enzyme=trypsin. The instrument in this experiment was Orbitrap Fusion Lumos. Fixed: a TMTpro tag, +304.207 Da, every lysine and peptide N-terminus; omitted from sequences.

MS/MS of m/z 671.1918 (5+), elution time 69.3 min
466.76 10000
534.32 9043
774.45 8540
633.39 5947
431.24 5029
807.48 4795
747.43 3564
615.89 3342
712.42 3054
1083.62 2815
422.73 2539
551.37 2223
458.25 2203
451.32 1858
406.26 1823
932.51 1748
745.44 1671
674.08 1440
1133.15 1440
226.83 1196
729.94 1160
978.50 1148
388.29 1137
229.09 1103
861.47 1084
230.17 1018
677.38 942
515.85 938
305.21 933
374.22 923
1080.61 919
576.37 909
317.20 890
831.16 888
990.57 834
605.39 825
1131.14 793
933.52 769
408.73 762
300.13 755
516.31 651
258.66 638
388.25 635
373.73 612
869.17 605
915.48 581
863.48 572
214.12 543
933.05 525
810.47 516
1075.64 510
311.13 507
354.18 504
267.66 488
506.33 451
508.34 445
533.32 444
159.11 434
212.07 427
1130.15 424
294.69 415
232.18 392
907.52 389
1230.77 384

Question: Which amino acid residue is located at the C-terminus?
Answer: That is lysine (K).

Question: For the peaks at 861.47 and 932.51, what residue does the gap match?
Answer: The residue mass of alanine (A) is 71.04, which matches the gap of 71.04.

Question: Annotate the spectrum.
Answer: 214.12 -> int(VN), 229.09 -> int(NN), 300.13 -> int(NNA), 305.21 -> intact tag, 406.26 -> b1, 451.32 -> y1, 506.33 -> a2, 515.85 -> y3^2, 516.31 -> b2-18, 534.32 -> b2, 551.37 -> y4^2, 605.39 -> a3, 615.89 -> y5^2, 633.39 -> b3, 674.08 -> y9^3, 677.38 -> int(DEK), 712.42 -> y10^3, 729.94 -> y7^2, 745.44 -> y11^3, 747.43 -> b4, 774.45 -> y12^3, 807.48 -> y13^3, 831.16 -> y14^3, 861.47 -> b5, 869.17 -> y15^3, 915.48 -> b6-17, 932.51 -> b6, 1230.77 -> y5

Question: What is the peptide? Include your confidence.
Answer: TQVNNAVSVDEKDIEAFKK, confident, 99%

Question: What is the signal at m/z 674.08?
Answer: m/z 674.08 is y9^3: the last 9 residues (EKDIEAFKK), charge 3+.

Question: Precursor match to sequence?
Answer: The expected m/z is 671.1911, making the error +1.0 ppm.

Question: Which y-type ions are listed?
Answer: y1, y3, y4, y5, y7, y9, y10, y11, y12, y13, y14 and y15.

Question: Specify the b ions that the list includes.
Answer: b1, b2, b3, b4, b5 and b6.